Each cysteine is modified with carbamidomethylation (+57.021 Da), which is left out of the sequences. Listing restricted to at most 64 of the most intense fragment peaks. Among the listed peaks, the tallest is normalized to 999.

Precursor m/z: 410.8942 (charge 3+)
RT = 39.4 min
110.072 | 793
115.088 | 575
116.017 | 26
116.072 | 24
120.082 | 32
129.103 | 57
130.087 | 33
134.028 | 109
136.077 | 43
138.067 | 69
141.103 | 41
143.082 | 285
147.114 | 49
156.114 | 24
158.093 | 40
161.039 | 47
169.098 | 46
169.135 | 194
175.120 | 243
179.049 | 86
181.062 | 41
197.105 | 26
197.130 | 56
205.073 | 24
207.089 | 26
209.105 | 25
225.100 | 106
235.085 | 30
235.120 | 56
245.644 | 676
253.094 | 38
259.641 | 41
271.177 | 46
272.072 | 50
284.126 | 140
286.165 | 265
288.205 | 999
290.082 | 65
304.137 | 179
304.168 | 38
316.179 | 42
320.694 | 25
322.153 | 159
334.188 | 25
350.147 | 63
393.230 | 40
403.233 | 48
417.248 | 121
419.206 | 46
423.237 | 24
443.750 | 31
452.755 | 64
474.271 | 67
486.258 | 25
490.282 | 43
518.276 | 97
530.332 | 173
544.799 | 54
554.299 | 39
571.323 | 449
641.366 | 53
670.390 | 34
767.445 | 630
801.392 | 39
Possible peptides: {"AAPSHPVPADLR": "99%"}
Mods: none; Chemical formula: C54H87N17O16; Matched intensity: 70%; Cleavages seen: 9 of 11; Measured neutral mass: 1229.661 Da
Matched peaks:
immonium H: 110.072
a2: 115.088
internal AP-CO: 141.103
b2: 143.082
y1-NH3: 158.093
internal AP: 169.098
internal PV-CO: 169.135
y1: 175.120
internal SH-CO: 197.105
internal PV: 197.130
internal SH-H2O: 207.089
internal SH: 225.100
internal HP: 235.120
y2-NH3: 271.177
internal PAD: 284.126
y5^2+: 286.165
y2: 288.205
internal PSH: 322.153
internal HPV: 334.188
y3: 403.233
internal PSHP: 419.206
y8-H2O^2+: 443.750
y8^2+: 452.755
y4: 474.271
internal PSHPV: 518.276
y10^2+: 544.799
y5-NH3: 554.299
y5: 571.323
y6: 670.390
y7: 767.445

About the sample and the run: Organism(s): Homo sapiens. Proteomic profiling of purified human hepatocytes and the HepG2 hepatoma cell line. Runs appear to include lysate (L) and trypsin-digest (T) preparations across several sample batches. Recorded for this sample: method: Q Exactive, LC-MS/MS. Fragmentation technique: HCD.